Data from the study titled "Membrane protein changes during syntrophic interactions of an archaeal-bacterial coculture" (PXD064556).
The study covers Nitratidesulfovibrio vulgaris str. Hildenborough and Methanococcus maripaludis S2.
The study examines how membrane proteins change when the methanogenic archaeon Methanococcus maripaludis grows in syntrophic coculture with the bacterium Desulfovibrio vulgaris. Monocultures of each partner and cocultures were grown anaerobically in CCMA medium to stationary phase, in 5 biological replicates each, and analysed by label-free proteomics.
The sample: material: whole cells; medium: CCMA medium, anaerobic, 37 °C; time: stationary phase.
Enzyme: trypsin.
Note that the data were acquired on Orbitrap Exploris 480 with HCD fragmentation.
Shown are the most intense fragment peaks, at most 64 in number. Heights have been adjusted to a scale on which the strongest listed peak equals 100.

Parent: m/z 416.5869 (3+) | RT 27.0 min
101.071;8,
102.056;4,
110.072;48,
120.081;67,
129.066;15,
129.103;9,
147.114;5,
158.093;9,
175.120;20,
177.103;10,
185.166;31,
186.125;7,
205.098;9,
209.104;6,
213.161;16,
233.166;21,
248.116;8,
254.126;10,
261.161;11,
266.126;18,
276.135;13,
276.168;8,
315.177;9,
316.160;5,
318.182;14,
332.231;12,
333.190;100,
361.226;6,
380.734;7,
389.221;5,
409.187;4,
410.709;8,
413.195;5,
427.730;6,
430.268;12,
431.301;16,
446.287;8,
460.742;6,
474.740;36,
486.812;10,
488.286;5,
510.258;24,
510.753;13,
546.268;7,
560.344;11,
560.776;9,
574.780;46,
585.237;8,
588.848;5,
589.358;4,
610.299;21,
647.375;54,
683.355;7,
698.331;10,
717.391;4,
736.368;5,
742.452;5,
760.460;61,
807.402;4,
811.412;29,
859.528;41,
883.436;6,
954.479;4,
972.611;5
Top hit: AGFIVLSEVGKK
Reliability: firm, 99%
Lower-ranked matches: none in contention
PTMs: none
Mass error: +8.3 ppm
Protein match: Phosphosulfolactate synthase (comA, Q6M0J7)
Neutral mass: 1246.739 Da
Stretches of unproven order: A1-G2, G10-K11
Peak labels: a(2)+ at 101.071, imm(E) at 102.056, imm(F) at 120.081, b(2)+ at 129.066, y(1)-H2O+ at 129.103, y(1)+ at 147.114, b(3)+ at 276.135, internal GFI at 318.182, y(3)+ at 332.231, a(4)+ at 361.226, y(7)++ at 380.734, b(4)+ at 389.221, y(8)++ at 430.268, y(4)+ at 431.301, y(9)++ at 486.812, b(5)+ at 488.286, y(5)+ at 560.344, y(6)+ at 647.375, y(7)-H2O+ at 742.452, y(7)+ at 760.460, y(8)+ at 859.528, y(9)+ at 972.611
Looks chimeric with: GAHFGDLLHAEALGTR/4 at m/z 416.97, with y(1)+ at 175.120, b(3)+ at 266.126, y(2)+ at 276.168, y(3)+ at 333.190, b(4)+ at 413.195, b(7)+ at 698.331, y(7)+ at 717.391, b(8)+ at 811.412